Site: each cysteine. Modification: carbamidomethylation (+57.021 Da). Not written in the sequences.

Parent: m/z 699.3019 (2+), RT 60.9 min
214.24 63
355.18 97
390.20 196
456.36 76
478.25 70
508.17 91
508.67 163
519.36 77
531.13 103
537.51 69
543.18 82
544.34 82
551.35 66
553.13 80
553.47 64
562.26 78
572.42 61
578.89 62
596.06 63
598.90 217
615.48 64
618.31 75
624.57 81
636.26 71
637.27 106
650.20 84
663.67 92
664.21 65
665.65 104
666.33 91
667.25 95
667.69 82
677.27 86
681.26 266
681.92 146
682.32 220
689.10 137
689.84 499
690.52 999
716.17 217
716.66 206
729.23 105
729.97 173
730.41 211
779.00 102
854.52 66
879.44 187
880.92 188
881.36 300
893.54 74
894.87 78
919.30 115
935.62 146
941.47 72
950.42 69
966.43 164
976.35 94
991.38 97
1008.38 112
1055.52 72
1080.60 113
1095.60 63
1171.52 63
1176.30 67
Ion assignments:
390.20 y4
553.13 y5
716.17 y6
879.44 y7
966.43 y8
1080.60 y9
519.36 b5
1008.38 b8
1095.60 b9
664.21 b6-H2O
991.38 b8-NH3
690.52 precursor-H2O++
Interpretation: MGENSYYYSVGK
Chance of being right: 0.99
Modifications: none; Elemental formula: C62H88N14O21S; Calculated monoisotopic mass: 1396.5969 Da; Mass error: -5.5 ppm; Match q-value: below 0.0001; Species: Prymnesium parvum

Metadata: The sample comes from Prymnesium parvum. Sample conditions: strain: 12B1; material: lyophilized cell pellet; extract: tryptic peptides (urea/SDS lysate). The proteins underwent trypsin digestion. Peptides were fragmented with CID and the spectra were recorded on Orbitrap Fusion. MS2 resolution: low (0.5 m/z tolerance).